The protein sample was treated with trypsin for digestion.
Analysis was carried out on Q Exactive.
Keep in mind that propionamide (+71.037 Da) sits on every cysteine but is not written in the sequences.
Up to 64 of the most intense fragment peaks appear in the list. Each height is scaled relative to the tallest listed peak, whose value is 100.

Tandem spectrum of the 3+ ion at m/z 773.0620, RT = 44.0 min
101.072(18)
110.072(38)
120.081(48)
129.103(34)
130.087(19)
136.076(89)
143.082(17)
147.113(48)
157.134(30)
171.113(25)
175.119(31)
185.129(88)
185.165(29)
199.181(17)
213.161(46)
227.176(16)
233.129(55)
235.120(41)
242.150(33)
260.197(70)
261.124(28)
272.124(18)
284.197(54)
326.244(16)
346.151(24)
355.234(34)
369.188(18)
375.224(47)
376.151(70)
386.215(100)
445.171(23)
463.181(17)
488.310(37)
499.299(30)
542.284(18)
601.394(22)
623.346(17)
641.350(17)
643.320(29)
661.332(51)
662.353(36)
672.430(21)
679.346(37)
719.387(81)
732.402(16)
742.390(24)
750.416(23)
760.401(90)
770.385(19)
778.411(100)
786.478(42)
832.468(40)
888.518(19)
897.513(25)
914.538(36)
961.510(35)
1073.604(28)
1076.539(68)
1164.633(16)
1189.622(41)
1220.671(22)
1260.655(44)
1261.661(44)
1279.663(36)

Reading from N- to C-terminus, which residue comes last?
K, that is, lysine.

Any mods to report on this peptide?
No, none.

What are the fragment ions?
147.11 = y1 +K; 260.20 = y2 +L; 375.22 = y3 +D; 488.31 = y4 +L; 601.39 = y5 +I; 672.43 = y6 +A; 786.48 = y7 +N; 914.54 = y8 +Q; 1164.63 = y10 +SY; 1279.66 = y11 +D; 770.39 = y13^2 +PY; 235.12 = b2 +HP; 679.35 = b6; 778.41 = b7 +V; 129.10 = y1-18; 130.09 = y1-17; 897.51 = y8-17; 1261.66 = y11-18; 346.15 = b3-18; 661.33 = b6-18; 760.40 = b7-18; 750.42 = a7; 376.15 = internal-PYD; 463.18 = internal-PYDS; 542.28 = internal-PEITT; 641.35 = internal-PEITTV; 101.07 = immonium Q; 110.07 = immonium H; 136.08 = immonium Y

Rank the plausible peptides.
HPEITTVPYDSYQNAILDLK
Assignment confidence: 0.99
Runners-up: -
Another precursor seems to contribute: VLLFGQAIQTAGTVK/2 at m/z 773.45, with 213.16 = b2; 326.24 = b3; 888.52 = y9; 1073.60 = y11; 1220.67 = y12